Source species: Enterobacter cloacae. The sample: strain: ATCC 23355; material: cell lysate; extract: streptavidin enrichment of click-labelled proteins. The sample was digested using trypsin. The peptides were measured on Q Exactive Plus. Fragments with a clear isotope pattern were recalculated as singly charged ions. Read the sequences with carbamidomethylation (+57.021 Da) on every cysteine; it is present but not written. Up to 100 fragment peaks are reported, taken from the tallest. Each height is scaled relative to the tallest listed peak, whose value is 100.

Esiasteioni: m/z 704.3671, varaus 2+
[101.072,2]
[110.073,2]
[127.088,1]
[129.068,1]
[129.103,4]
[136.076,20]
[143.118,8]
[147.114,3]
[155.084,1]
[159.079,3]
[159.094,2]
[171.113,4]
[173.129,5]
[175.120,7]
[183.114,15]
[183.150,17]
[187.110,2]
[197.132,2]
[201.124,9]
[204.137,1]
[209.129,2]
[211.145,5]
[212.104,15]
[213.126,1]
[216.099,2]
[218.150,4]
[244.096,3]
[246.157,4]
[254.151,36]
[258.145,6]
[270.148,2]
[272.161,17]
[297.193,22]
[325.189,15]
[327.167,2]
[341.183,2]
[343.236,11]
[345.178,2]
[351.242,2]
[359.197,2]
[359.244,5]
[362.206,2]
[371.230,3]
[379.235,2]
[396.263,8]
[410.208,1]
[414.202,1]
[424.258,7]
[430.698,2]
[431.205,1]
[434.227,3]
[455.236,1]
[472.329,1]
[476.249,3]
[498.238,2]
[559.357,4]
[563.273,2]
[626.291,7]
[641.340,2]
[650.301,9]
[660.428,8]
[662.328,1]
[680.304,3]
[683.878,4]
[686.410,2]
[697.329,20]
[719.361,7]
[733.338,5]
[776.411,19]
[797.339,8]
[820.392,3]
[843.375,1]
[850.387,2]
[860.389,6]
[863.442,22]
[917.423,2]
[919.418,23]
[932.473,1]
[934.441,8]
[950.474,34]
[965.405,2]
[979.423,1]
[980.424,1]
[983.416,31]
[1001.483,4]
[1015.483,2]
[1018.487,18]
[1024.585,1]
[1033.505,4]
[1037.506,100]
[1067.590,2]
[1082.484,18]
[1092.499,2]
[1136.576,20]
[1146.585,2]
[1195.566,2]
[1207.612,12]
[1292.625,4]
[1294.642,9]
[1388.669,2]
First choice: ISAVSSSGCSLLAR
P(correct): 0.99
Modified residues: only the fixed ones
Chemical formula: C57H102N18O21S
Calculated monoisotopic mass: 1406.7188 Da
Intensity explained: 48%
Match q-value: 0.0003
Order taken from the database: G8-C9
Fragment matches: 175.120: y1, 246.157: y2, 359.244: y3, 472.329: y4, 559.357: y5, 776.411: y7, 863.442: y8, 950.474: y9, 1037.506: y10, 1136.576: y11, 1207.612: y12, 1294.642: y13, 201.124: b2, 272.161: b3, 371.230: b4, 932.473: y9-18, 183.114: b2-18, 254.151: b3-18, 173.129: a2, 343.236: a4, 143.118: int(AV-28), 159.079: int(SA), 171.113: int(AV), 187.110: int(VS), 258.145: int(SAV), 345.178: int(SAVS)